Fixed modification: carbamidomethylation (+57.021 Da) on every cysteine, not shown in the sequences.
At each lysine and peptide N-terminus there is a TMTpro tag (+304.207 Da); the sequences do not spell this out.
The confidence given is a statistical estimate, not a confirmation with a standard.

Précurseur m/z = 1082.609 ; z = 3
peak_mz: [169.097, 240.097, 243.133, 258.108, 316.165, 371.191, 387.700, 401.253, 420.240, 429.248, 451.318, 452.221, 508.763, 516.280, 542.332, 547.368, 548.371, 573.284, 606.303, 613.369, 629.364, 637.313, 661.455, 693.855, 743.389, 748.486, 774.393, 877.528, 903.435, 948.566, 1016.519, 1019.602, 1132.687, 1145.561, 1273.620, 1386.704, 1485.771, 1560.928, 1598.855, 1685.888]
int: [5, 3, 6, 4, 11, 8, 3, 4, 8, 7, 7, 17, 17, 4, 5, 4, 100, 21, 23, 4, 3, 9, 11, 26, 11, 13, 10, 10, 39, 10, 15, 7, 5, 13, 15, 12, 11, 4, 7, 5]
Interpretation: N[Deamidated]ADPAELEQIVLSPAFILAAESLPK
P(correct): 99%
Modified residues: deamidation on N1
Elemental formula: C136[13C]14H243N29[15N]4O45
Calculated mass: 3244.8092 Da
Backbone bonds with an ion: 19 of 24
Source protein: Collagen alpha-3(VI) chain (COL6A3, P12111)
Residues: 977-1001
Organism: Homo sapiens
Observed mass: 3244.805 Da
Matched peaks: 169.097 = int PA | 240.097 = int EQ-H2O | 243.133 = int EL | 258.108 = int EQ | 316.165 = int PAF | 371.191 = int LEQ | 420.240 = b1+ | 429.248 = int PAFI | 451.318 = y1+ | 542.332 = int PAFIL | 548.371 = y2+ | 606.303 = b3+ | 613.369 = int PAFILA | 661.455 = y3+ | 748.486 = y4+ | 774.393 = b5+ | 877.528 = y5+ | 903.435 = b6+ | 948.566 = y6+ | 1016.519 = b7+ | 1019.602 = y7+ | 1132.687 = y8+ | 1145.561 = b8+ | 1273.620 = b9+ | 1386.704 = b10+ | 1485.771 = b11+ | 1560.928 = y12+ | 1598.855 = b12+ | 1685.888 = b13+

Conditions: The material is from Homo sapiens. The enzyme used for digestion was trypsin. Fragment spectra were generated by HCD and measured on Orbitrap Exploris 480.